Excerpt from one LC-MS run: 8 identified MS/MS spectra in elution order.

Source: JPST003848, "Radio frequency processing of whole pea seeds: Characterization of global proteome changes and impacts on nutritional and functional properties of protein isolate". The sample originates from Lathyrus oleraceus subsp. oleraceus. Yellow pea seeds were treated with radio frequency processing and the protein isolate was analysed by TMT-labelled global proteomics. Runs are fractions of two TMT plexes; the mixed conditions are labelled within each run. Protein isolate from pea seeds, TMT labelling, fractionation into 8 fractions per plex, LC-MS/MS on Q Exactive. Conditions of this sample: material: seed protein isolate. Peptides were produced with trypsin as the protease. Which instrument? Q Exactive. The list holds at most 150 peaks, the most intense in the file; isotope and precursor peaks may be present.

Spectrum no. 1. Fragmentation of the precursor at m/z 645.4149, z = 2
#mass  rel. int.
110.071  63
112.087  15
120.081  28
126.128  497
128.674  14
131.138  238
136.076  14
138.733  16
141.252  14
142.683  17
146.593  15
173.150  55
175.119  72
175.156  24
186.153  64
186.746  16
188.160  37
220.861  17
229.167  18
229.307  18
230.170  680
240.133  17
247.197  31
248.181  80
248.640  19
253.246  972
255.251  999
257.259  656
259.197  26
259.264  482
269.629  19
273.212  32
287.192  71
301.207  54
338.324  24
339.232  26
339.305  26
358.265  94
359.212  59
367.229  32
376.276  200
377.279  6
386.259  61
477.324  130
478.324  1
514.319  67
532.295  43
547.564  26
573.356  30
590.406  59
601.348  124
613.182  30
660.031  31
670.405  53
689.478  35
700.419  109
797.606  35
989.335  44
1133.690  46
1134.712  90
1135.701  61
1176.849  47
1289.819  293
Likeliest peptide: (+229.16)-GVQSVITK(+229.16) (very likely)
Modified residues: a TMT 6/10/11-plex tag on the N-terminus and a TMT 6/10/11-plex tag on K8 | Intensity explained: 37% | Observed mass: 1288.815 Da
Assignments: reporter (126.128); reporter (131.138); cleaved tag (230.170); a1+ (259.197); b1+ (287.192); a2+ (358.265); y1+ (376.276); y1+ M+1 (377.279); b2+ (386.259); y2+ (477.324); y2+ M+1 (478.324); b3+ (514.319); a4+ (573.356); y3+ (590.406); b4+ (601.348); y4+ (689.478); b5+ (700.419); precursor+ (1289.819)

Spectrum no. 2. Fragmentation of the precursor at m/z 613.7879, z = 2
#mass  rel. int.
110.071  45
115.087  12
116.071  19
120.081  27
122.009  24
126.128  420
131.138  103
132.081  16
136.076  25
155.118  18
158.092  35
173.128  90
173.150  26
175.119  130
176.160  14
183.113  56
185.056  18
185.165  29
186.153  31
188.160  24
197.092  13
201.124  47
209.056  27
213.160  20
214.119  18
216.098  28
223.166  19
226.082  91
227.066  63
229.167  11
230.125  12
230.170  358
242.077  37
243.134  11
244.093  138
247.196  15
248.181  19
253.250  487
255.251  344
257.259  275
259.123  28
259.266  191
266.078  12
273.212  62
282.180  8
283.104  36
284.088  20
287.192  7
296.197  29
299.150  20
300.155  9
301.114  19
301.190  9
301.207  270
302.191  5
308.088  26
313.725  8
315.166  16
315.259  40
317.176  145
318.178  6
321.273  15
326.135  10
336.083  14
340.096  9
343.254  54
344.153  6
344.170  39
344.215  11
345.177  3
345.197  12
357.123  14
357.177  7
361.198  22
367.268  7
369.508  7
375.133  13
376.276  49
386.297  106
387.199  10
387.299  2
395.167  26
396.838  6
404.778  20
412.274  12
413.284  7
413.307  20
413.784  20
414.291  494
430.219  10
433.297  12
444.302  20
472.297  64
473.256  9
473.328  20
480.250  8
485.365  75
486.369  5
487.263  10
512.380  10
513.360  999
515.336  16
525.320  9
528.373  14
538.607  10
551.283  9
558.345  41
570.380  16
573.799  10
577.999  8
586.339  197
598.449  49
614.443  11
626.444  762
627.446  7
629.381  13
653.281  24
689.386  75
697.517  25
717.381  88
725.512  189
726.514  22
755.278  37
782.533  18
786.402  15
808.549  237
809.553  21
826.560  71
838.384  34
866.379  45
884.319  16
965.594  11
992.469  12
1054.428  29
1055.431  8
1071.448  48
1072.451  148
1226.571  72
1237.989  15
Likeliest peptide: [+229.1629]-LENMC[+45.9877]WR (very likely)
Observed mass: 1225.561 Da
Assignments: reporter (126.128); reporter (131.138); y1-NH3+ (158.092); y1+ (175.119); cleaved tag (230.170); a1+ (315.259); b1+ (343.254); y2-NH3+ (344.170); y2+ (361.198); a2+ (444.302); b2+ (472.297); a3+ (558.345); b3+ (586.339); a4+ (689.386); b4+ (717.381); y5+ (755.278); a5+ (838.384); b5+ (866.379); y6+ (884.319); precursor+ (1226.571)

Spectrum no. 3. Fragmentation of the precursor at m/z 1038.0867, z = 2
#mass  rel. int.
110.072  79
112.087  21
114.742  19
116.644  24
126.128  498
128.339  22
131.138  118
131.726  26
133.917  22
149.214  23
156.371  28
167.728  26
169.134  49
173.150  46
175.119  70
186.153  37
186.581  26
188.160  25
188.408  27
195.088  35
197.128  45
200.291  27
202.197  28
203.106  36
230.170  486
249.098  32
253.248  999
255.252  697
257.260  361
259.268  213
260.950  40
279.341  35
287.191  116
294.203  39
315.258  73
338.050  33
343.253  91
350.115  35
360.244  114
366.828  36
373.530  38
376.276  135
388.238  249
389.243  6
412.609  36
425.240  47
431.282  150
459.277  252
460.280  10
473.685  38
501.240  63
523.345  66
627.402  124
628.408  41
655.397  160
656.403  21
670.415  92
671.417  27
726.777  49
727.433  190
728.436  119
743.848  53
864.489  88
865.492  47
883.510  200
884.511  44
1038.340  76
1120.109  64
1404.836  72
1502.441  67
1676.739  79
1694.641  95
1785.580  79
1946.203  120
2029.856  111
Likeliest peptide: (+229.16)-GTAPVIDVTQHGFFK(+229.16) (near certain)
Modified residues: a TMT 6/10/11-plex tag on the N-terminus and a TMT 6/10/11-plex tag on K15 | Intensity explained: 44% | Observed mass: 2074.159 Da
Assignments: immonium H (110.072); reporter (126.128); reporter (131.138); cleaved tag (230.170); b1+ (287.191); a2+ (360.244); y1+ (376.276); b2+ (388.238); b2+ M+1 (389.243); PVID internal (425.240); a3+ (431.282); b3+ (459.277); b3+ M+1 (460.280); y2+ (523.345); a5+ (627.402); a5+ M+1 (628.408); b5+ (655.397); b5+ M+1 (656.403); y3+ (670.415); y3+ M+1 (671.417); y4+ (727.433); y4+ M+1 (728.436); y5+ (864.489); y5+ M+1 (865.492); b7+ (883.510); b7+ M+1 (884.511)

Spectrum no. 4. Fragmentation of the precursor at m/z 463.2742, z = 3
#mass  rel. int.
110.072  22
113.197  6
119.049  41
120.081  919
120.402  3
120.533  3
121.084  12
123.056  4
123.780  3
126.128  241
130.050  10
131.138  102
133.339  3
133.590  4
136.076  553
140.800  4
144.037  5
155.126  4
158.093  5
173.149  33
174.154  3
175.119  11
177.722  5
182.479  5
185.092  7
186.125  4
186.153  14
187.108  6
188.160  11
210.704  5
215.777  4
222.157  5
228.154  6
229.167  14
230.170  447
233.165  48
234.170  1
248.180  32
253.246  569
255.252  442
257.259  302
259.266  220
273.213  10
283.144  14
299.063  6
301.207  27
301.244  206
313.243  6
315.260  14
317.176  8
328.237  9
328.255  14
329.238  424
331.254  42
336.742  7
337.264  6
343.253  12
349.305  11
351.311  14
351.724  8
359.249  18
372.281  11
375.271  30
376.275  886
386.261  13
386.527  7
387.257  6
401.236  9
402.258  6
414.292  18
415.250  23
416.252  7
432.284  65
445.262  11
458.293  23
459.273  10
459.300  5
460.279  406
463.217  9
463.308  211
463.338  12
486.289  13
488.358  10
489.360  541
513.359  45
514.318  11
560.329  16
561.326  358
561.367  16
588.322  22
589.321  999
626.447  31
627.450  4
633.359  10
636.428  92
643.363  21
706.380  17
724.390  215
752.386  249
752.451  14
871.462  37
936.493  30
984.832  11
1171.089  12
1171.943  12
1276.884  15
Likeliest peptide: (+229.16)-VMEYFIK(+229.16) (near certain)
Modified residues: a TMT 6/10/11-plex tag on the N-terminus and a TMT 6/10/11-plex tag on K7 | Intensity explained: 70% | Observed mass: 1386.801 Da
Assignments: immonium F (120.081); immonium F M+1 (121.084); reporter (126.128); reporter (131.138); immonium Y (136.076); cleaved tag (230.170); a1+ (301.244); b1+ (329.238); y1-NH3+ (359.249); y1+ (376.275); a2+ (432.284); b2+ (460.279); y2+ (489.360); a3+ (561.326); b3+ (589.321); y3+ (636.428); a4+ (724.390); b4+ (752.386)

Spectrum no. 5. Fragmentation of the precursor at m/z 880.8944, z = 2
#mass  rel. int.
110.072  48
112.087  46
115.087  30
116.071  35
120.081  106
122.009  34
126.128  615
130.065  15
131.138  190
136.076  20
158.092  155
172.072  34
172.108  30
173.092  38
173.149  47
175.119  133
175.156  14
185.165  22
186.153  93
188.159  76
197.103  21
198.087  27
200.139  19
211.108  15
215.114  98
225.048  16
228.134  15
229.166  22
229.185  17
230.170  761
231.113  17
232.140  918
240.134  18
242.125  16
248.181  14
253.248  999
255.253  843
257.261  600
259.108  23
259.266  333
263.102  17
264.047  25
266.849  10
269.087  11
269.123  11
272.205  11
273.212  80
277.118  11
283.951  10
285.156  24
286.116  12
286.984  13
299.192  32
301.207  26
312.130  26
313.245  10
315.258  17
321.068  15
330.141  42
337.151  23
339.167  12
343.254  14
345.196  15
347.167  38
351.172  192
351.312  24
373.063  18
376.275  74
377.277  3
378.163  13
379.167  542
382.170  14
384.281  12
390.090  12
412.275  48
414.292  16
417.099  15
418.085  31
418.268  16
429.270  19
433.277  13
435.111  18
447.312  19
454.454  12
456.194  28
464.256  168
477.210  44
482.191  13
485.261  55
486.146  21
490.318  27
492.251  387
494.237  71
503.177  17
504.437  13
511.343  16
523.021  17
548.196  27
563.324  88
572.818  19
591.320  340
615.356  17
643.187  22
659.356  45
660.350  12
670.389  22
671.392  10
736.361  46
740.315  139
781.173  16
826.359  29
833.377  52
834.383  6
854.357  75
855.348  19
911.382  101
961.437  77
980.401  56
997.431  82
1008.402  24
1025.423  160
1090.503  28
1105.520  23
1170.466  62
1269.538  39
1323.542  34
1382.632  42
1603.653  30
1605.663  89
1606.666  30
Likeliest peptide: [+229.1629]-C[+45.9877]LVC[+45.9877]NGNLEFDGR (very likely)
Observed mass: 1759.774 Da
Assignments: immonium R-NH3 (112.087); immonium F (120.081); reporter (126.128); reporter (131.138); y1-NH3+ (158.092); NG internal (172.072); y1+ (175.119); NL-CO internal (200.139); y2-NH3+ (215.114); NL internal (228.134); cleaved tag (230.170); y2+ (232.140); EF-H2O internal (259.108); FD internal (263.102); C[+45.9877]N internal (264.047); EF internal (277.118); GNL internal (285.156); NGN internal (286.116); C[+45.9877]NG internal (321.068); y3-NH3+ (330.141); y3+ (347.167); a1+ (351.172); b1+ (379.167); C[+45.9877]NGN internal (435.111); a2+ (464.256); y4-NH3+ (477.210); b2+ (492.251); y4+ (494.237); a3+ (563.324); b3+ (591.320); y6+ (736.361); b4+ (740.315); a5+ (826.359); y7-NH3+ (833.377); y7-NH3+ M+1 (834.383); b5+ (854.357); b6+ (911.382); a7+ (997.431); b7-NH3+ (1008.402); b7+ (1025.423); y10+ (1170.466); y11+ (1269.538)

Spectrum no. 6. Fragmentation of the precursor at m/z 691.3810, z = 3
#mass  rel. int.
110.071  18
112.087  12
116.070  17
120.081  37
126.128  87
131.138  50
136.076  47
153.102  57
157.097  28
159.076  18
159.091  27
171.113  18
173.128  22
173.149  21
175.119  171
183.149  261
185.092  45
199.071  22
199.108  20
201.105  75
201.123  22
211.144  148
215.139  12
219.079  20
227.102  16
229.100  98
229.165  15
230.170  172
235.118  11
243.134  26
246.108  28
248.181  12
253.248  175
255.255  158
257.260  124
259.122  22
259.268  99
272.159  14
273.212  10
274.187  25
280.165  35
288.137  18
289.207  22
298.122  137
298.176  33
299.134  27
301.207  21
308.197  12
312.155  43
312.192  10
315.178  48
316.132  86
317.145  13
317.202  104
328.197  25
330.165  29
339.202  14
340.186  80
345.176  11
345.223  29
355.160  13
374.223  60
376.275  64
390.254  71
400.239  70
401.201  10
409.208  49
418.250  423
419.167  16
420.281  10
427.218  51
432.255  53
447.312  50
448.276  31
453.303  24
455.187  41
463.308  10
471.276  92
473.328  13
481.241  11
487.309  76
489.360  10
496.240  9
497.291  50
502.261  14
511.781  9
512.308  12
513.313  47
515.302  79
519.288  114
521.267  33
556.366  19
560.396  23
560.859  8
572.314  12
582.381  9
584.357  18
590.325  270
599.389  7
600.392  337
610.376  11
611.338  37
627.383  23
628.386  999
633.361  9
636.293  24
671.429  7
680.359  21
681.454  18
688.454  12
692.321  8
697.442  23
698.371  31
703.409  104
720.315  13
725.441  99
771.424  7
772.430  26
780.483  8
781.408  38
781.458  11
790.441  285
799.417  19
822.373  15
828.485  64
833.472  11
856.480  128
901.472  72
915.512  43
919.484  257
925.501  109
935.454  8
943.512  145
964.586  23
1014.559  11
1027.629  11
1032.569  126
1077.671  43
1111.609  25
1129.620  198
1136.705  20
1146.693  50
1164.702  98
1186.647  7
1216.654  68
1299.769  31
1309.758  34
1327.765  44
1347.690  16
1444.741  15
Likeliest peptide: (+229.16)-STPLPMSPLESLASSAVR (near certain)
Modified residues: a TMT 6/10/11-plex tag on the N-terminus | Intensity explained: 74% | Observed mass: 2071.121 Da
Assignments: immonium R-NH3 (112.087); reporter (126.128); reporter (131.138); SP-CO internal (157.097); AS internal (159.076); AV internal (171.113); SL-CO internal (173.128); y1+ (175.119); PL-CO internal (183.149); SP internal (185.092); TP internal (199.108); PM-CO internal (201.105); SL internal (201.123); PL internal (211.144); LE-CO internal (215.139); MS internal (219.079); PM internal (229.100); cleaved tag (230.170); LE internal (243.134); ASS internal (246.108); SLA internal (272.159); y2+ (274.187); SPL-H2O internal (280.165); a1+ (289.207); PMS-H2O internal (298.122); SPL internal (298.176); PLP internal (308.197); LES-H2O internal (312.155); TPL internal (312.192); PMS internal (316.132); ASSA internal (317.145); b1+ (317.202); y3-NH3+ (328.197); LES internal (330.165); PLE internal (340.186); SSAV internal (345.176); y3+ (345.223); a2+ (390.254); b2-H2O+ (400.239); ESLA internal (401.201); b2+ (418.250); SPLE internal (427.218); y4+ (432.255); a3+ (487.309); b3-H2O+ (497.291); y5-NH3+ (502.261); b3+ (515.302); y5+ (519.288); y6-H2O+ (572.314); y6+ (590.325); a4+ (600.392); b4-H2O+ (610.376); PLESLA internal (611.338); b4+ (628.386); a5+ (697.442); y7+ (703.409); b5+ (725.441); y8-H2O+ (772.430); y8+ (790.441); a6+ (828.485); b6+ (856.480); y9-H2O+ (901.472); a7+ (915.512); y9+ (919.484); b7-H2O+ (925.501); b7+ (943.512); y10-H2O+ (1014.559); y10+ (1032.569); y11-H2O+ (1111.609); y11+ (1129.620); y12+ (1216.654); y13+ (1347.690); y14+ (1444.741)

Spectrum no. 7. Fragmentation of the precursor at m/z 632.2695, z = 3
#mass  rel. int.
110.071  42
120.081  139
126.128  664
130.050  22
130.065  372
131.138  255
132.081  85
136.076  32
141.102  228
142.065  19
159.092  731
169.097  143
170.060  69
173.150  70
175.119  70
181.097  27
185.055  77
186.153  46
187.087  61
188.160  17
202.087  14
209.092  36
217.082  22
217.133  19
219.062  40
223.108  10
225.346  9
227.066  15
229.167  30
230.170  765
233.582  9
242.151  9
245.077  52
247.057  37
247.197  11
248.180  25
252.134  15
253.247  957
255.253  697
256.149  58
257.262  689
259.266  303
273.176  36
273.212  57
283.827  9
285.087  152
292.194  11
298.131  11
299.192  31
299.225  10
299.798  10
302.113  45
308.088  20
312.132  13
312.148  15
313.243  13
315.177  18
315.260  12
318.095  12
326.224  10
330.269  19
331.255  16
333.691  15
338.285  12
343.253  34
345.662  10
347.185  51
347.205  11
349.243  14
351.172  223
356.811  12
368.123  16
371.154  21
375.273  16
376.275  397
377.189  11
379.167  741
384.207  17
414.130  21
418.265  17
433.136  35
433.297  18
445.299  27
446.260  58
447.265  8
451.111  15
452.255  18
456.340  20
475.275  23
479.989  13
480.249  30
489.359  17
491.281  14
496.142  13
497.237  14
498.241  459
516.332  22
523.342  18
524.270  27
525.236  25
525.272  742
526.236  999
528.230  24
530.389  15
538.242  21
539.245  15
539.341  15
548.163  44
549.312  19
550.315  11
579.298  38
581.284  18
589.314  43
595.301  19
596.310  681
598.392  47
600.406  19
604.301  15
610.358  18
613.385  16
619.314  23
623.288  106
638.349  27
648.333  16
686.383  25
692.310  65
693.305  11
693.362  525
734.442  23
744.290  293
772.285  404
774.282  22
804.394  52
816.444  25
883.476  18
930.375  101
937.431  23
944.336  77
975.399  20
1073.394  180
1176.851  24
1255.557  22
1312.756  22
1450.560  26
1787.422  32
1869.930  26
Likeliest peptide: [+229.1629]-C[+45.9877]FPC[+45.9877]WDEPAC[+45.9877]K[+229.1629] (very likely)
Observed mass: 1893.787 Da
Assignments: immonium F (120.081); reporter (126.128); reporter (131.138); PA-CO internal (141.102); immonium W (159.092); PA internal (169.097); DE-CO internal (217.082); PC[+45.9877]-CO internal (219.062); DE-H2O internal (227.066); cleaved tag (230.170); DE internal (245.077); PC[+45.9877] internal (247.057); WD internal (302.113); PAC[+45.9877] internal (318.095); y4++ (347.185); a1+ (351.172); y1+ (376.275); b1+ (379.167); PC[+45.9877]W internal (433.136); C[+45.9877]WD internal (451.111); a2+ (498.241); y2+ (525.272); b2+ (526.236); PC[+45.9877]WD internal (548.163); y3+ (596.310); b3+ (623.288); y4+ (693.362); a4+ (744.290); b4+ (772.285); y5-H2O+ (804.394); y6+ (937.431); b6+ (1073.394)

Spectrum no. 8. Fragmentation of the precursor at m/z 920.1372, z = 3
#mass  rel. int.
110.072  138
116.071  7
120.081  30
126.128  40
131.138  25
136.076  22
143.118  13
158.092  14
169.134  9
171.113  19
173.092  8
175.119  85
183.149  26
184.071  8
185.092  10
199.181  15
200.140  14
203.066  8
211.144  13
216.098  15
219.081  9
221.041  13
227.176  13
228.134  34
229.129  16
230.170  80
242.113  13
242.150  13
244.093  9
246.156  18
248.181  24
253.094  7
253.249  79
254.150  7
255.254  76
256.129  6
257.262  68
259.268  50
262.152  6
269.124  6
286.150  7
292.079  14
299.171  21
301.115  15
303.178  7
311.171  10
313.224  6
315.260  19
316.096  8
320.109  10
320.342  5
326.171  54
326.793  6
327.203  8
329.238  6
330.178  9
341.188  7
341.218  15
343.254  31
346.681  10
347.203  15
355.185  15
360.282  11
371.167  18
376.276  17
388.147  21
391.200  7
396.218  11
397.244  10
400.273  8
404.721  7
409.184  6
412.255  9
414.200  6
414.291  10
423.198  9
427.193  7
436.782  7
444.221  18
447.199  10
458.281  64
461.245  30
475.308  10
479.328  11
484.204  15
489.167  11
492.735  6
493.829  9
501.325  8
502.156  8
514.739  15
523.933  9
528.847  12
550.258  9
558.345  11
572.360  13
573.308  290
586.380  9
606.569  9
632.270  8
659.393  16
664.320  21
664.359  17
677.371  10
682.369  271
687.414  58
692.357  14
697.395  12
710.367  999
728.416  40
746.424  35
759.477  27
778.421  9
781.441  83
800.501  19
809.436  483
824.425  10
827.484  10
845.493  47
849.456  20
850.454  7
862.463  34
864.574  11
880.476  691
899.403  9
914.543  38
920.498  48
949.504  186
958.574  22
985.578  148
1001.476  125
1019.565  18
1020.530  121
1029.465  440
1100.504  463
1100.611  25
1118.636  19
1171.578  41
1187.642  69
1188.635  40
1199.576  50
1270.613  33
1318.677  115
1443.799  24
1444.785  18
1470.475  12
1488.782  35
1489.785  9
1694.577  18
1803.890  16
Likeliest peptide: [+229.1629]-IDDHVAC[+45.9877]AVAGIMSDANILINTAR (very likely)
Observed mass: 2757.390 Da
Assignments: immonium H (110.072); reporter (126.128); reporter (131.138); VA-CO internal (143.118); y1-NH3+ (158.092); VA internal (171.113); TA internal (173.092); y1+ (175.119); IL-CO internal (199.181); NI-CO internal (200.140); SD internal (203.066); NT internal (216.098); MS internal (219.081); AC[+45.9877] internal (221.041); IL internal (227.176); NI internal (228.134); y2-NH3+ (229.129); cleaved tag (230.170); AVA internal (242.150); y2+ (246.156); DH internal (253.094); AC[+45.9877]A internal (292.079); ANI internal (299.171); DAN internal (301.115); a1+ (315.260); VAC[+45.9877] internal (320.109); y3-NH3+ (330.178); NIL internal (341.218); b1+ (343.254); b4-H2O++ (346.681); y3+ (347.203); SDAN internal (388.147); b5-H2O++ (396.218); ANIL internal (412.255); DANI internal (414.200); DHVA internal (423.198); y4-NH3+ (444.221); b2+ (458.281); y4+ (461.245); b3+ (573.308); b11++ (664.320); a4+ (682.369); y6+ (687.414); b4-H2O+ (692.357); b4+ (710.367); a5+ (781.441); y7+ (800.501); b5+ (809.436); b6-H2O+ (862.463); b6+ (880.476); y8+ (914.543); y9+ (985.578); a7+ (1001.476); b7+ (1029.465); b8+ (1100.504); y10+ (1100.611); a9+ (1171.578); y11+ (1187.642); b9+ (1199.576); b10+ (1270.613); y12+ (1318.677); y14+ (1488.782); y14+ M+1 (1489.785)